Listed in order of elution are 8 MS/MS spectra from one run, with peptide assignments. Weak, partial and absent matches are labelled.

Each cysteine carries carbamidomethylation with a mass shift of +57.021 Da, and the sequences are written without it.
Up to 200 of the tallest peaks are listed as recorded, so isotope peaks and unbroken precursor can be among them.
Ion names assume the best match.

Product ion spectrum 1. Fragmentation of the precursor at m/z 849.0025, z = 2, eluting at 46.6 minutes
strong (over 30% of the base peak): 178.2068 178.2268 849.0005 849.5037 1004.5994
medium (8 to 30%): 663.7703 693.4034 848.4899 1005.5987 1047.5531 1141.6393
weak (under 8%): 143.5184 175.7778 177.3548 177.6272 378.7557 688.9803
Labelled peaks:
| m/z | ion |
|---|---|
| 1004.5994 | y10 |
| 1141.6393 | y11 |
| 693.4034 | b5 |
| 849.0005 | parent^2 |
| 849.5037 | parent^2 iso1 |
| 1005.5987 | y10 iso1 |
Peptide call: VK[GG]TLHPAVHAGILAR
Match confidence: possible
Measured neutral mass: 1695.990 Da

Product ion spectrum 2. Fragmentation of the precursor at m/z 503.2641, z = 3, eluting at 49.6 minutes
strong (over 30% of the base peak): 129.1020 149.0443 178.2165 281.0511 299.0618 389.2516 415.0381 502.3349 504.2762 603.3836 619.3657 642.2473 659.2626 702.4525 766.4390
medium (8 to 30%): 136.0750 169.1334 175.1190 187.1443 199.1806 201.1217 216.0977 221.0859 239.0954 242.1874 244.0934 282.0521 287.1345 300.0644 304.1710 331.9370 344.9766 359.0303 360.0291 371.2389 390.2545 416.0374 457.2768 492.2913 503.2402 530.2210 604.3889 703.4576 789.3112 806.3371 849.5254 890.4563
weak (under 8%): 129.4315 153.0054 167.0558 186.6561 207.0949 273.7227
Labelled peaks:
| m/z | ion |
|---|---|
| 389.2516 | y2 |
| 603.3836 | y4 |
| 702.4525 | y5 |
| 849.5254 | y6 |
| 216.0977 | b2 |
| 287.1345 | b3 |
| 530.2210 | b5 |
| 659.2626 | b6 |
| 806.3371 | b7 |
| 129.1020 | y1-H2O |
| 371.2389 | y2-H2O |
| 642.2473 | b6-NH3 |
| 789.3112 | b7-NH3 |
| 457.2768 | internal-TIK[GG] |
| 390.2545 | y2 iso1 |
| 604.3889 | y4 iso1 |
| 703.4576 | y5 iso1 |
Peptide call: TNAENEFVTIK[GG]K
Match confidence: probable
Formula: C65H106N18O23
Taxon: Homo sapiens
Measured neutral mass: 1506.770 Da

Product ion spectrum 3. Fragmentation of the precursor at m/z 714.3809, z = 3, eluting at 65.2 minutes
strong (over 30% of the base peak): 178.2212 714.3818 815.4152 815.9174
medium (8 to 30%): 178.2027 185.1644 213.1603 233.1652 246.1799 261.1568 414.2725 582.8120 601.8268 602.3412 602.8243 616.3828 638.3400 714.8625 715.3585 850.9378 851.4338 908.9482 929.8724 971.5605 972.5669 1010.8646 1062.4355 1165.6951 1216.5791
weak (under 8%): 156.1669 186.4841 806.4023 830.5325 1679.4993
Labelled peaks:
| m/z | ion |
|---|---|
| 246.1799 | y2 |
| 414.2725 | y4 |
| 971.5605 | y8 |
| 815.4152 | y15^2 |
| 850.9378 | y16^2 |
| 213.1603 | b2 |
| 806.4023 | y15-H2O^2 |
| 185.1644 | a2 |
| 714.3818 | parent^3 |
| 815.9174 | y15^2 iso1 |
| 851.4338 | y16^2 iso1 |
| 972.5669 | y8 iso1 |
Peptide call: VLLDAPCSGTGVISK[GG]DPAVK
Match confidence: probable
Formula: C92H157N25O31S
Taxon: Homo sapiens
Measured neutral mass: 2140.121 Da

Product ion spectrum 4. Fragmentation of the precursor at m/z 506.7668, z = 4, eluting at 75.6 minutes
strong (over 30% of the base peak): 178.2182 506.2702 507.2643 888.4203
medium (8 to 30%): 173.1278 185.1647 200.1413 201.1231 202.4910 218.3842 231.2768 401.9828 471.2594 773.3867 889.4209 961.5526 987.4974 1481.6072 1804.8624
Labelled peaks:
| m/z | ion |
|---|---|
| 773.3867 | y6 |
| 888.4203 | y7 |
| 987.4974 | y8 |
| 471.2594 | b3 |
| 201.1231 | a2 |
| 889.4209 | y7 iso1 |
Peptide call: DLK[GG]PENILVDNDFHIK
Match confidence: probable
Formula: C90H142N24O29
Taxon: Homo sapiens
Measured neutral mass: 2023.038 Da

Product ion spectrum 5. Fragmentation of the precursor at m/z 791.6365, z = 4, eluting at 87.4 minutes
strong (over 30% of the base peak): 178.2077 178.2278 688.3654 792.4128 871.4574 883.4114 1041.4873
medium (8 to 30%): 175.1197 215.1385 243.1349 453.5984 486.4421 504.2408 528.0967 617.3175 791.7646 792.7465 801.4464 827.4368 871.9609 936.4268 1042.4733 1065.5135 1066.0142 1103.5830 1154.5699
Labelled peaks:
| m/z | ion |
|---|---|
| 175.1197 | y1 |
| 504.2408 | y4 |
| 617.3175 | y5 |
| 688.3654 | y6 |
| 801.4464 | y7 |
| 871.4574 | y14^2 |
| 827.4368 | y13-NH3^2 |
| 871.9609 | y14^2 iso1 |
Peptide call: YKDLEQQDCEIAQEIQEK[GG]LAIEAER
Match confidence: likely
Other contenders: YK[GG]DLEQQDCEIAQEIQEKLAIEAER [unlikely]
The doubt is over which residue is modified.
Taxon: Homo sapiens
Measured neutral mass: 3162.517 Da

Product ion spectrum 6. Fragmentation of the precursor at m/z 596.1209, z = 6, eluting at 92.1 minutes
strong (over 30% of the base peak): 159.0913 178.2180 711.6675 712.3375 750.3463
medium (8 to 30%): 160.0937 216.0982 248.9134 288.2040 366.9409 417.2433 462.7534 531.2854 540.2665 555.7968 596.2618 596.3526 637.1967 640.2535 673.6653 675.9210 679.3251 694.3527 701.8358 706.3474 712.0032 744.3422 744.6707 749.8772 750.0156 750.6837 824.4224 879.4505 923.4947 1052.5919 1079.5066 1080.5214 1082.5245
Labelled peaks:
| m/z | ion |
|---|---|
| 288.2040 | y2 |
| 417.2433 | y3 |
| 531.2854 | y4 |
| 694.3527 | y5 |
| 1079.5066 | y8 |
| 540.2665 | y8^2 |
| 701.8358 | y10^2 |
| 879.4505 | y12^2 |
| 711.6675 | y15^3 |
| 750.0156 | y16^3 |
| 923.4947 | b8 |
| 749.8772 | y11-NH3^2 |
| 679.3251 | b6-H2O |
| 216.0982 | internal-TN |
| 159.0913 | immonium W |
| 160.0937 | immonium W iso1 |
| 712.0032 | y15^3 iso1 |
| 712.3375 | y15^3 iso2 |
| 750.3463 | y16^3 iso1 |
| 750.6837 | y16^3 iso2 |
Peptide call: YPIEHGIITNWDDMEK[GG]IWHHTFYNELR
Match confidence: probable
Formula: C164H231N43O46S
Measured neutral mass: 3570.682 Da

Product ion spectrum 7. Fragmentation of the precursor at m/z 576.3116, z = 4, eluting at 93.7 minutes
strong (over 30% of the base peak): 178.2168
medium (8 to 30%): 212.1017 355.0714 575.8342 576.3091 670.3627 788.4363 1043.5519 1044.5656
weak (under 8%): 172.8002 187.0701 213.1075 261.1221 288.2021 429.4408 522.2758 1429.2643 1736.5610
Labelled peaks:
| m/z | ion |
|---|---|
| 670.3627 | y6 |
| 1043.5519 | y9 |
| 522.2758 | y9^2 |
| 788.4363 | b6 |
| 576.3091 | parent^4 |
Peptide call: FK[GG]LGLDFPNLPYLIDGTHK
Match confidence: possible
Measured neutral mass: 2301.217 Da

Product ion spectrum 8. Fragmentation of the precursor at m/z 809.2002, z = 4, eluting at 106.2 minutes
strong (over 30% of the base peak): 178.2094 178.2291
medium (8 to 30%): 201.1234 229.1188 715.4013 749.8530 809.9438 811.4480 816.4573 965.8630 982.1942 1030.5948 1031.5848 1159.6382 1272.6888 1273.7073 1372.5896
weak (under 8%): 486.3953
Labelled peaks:
| m/z | ion |
|---|---|
| 715.4013 | y6 |
| 816.4573 | y7 |
| 1030.5948 | y9 |
| 1159.6382 | y10 |
| 229.1188 | b2 |
| 201.1234 | a2 |
Peptide call: EVLPALENNKEQIQK[GG]IIETLTQQLQAK
Match confidence: unlikely
Other contenders: EVLPALENNK[GG]EQIQKIIETLTQQLQAK [unlikely]
The doubt is over which residue is modified.
Measured neutral mass: 3232.772 Da

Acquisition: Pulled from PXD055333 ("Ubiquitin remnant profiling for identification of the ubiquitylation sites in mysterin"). Taxonomy: Homo sapiens. Sample details: strain: HEK293T; material: cells; genotype: mysterin RING finger and RZ finger mutant (H4014N/H4509A) overexpression; extract: K-ε-GG ubiquitin remnant peptide enrichment. enzyme=trypsin. The measurements used Orbitrap Fusion Lumos as the mass spectrometer and HCD for fragmentation.